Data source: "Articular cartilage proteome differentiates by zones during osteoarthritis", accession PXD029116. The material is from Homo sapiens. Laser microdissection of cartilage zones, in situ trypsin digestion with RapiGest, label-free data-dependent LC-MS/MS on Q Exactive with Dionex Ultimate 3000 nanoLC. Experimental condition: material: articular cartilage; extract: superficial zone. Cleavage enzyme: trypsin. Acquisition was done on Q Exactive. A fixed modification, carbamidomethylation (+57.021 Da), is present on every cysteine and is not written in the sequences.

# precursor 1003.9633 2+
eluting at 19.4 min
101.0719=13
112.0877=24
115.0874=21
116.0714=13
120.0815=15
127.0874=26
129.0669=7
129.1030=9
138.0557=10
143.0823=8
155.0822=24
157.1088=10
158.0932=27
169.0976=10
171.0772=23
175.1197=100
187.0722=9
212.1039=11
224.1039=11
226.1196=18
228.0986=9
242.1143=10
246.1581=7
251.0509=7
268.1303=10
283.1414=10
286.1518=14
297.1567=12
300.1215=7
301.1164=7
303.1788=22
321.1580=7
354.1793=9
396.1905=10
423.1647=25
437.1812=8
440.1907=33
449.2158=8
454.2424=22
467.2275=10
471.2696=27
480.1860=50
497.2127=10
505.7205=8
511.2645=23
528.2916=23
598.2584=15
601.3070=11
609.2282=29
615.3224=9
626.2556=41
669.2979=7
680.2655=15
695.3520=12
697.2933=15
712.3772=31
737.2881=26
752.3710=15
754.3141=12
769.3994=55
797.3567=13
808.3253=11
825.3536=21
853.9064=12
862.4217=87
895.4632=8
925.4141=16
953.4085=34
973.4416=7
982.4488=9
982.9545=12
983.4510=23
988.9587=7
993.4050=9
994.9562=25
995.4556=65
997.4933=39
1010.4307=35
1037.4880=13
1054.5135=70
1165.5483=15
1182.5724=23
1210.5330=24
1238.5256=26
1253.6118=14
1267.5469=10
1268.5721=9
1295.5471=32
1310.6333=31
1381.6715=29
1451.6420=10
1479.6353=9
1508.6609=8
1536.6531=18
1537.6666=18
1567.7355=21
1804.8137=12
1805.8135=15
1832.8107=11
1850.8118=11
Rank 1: (-17.03)-QGDRGEAGAQGPMGPSGPAGAR, very high, 99%
Mods: cyclisation to pyroglutamate on the N-terminus
Calculated monoisotopic mass: 2005.9024 Da
Precursor mass error: +4.8 ppm
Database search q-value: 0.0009
Source protein: Collagen alpha-1(II) chain (COL2A1, P02458)
Location: 1085-1106
Precursor neutral mass: 2005.912 Da
Fragment ions: 175.1197 (y_1 +R) | 246.1581 (y_2 +A) | 303.1788 (y_3 +G) | 471.2696 (y_5 +PA) | 528.2916 (y_6 +G) | 615.3224 (y_7 +S) | 712.3772 (y_8 +P) | 769.3994 (y_9 +G) | 997.4933 (y_11 +PM) | 1054.5135 (y_12 +G) | 1182.5724 (y_13 +Q) | 1253.6118 (y_14 +A) | 1310.6333 (y_15 +G) | 1381.6715 (y_16 +A) | 1567.7355 (y_18 +GE) | 862.4217 (y_19++ +R) | 440.1907 (b_4) | 497.2127 (b_5 +G) | 626.2556 (b_6 +E) | 697.2933 (b_7 +A) | 754.3141 (b_8 +G) | 825.3536 (b_9 +A) | 953.4085 (b_10 +Q) | 1010.4307 (b_11 +G) | 505.7205 (b_11++) | 1238.5256 (b_13 +PM) | 1295.5471 (b_14 +G) | 1479.6353 (b_16 +PS) | 1536.6531 (b_17 +G) | 1832.8107 (b_21) | 157.1088 (y_1-H2O) | 158.0932 (y_1-NH3) | 286.1518 (y_3-NH3) | 454.2424 (y_5-NH3) | 511.2645 (y_6-NH3) | 695.3520 (y_8-NH3) | 752.3710 (y_9-NH3) | 1037.4880 (y_12-NH3) | 1165.5483 (y_13-NH3) | 853.9064 (y_19-NH3++) | 423.1647 (b_4-NH3) | 480.1860 (b_5-NH3) | 609.2282 (b_6-NH3) | 680.2655 (b_7-NH3) | 737.2881 (b_8-NH3) | 808.3253 (b_9-NH3) | 993.4050 (b_11-NH3) | 598.2584 (a_6) | 669.2979 (a_7) | 797.3567 (a_9) | 925.4141 (a_10) | 1210.5330 (a_13) | 1267.5469 (a_14) | 1451.6420 (a_16) | 1508.6609 (a_17) | 1804.8137 (a_21) | 994.9562 (precursor-H2O++) | 995.4556 (precursor-NH3++) | 127.0874 (internal GP-CO) | 129.0669 (internal AG) | 155.0822 (internal GP) | 169.0976 (internal PA) | 187.0722 (internal GE) | 224.1039 (internal GPS-H2O) | 226.1196 (internal GPA) | 242.1143 (internal GPS) | 283.1414 (internal QGP) | 297.1567 (internal PAGA) | 354.1793 (internal AQGP) | 467.2275 (internal PSGPAG) | 101.0719 (imm. Q) | 112.0877 (imm. R-NH3) | 1537.6666 (b_17 M+1) | 1805.8135 (a_21 M+1)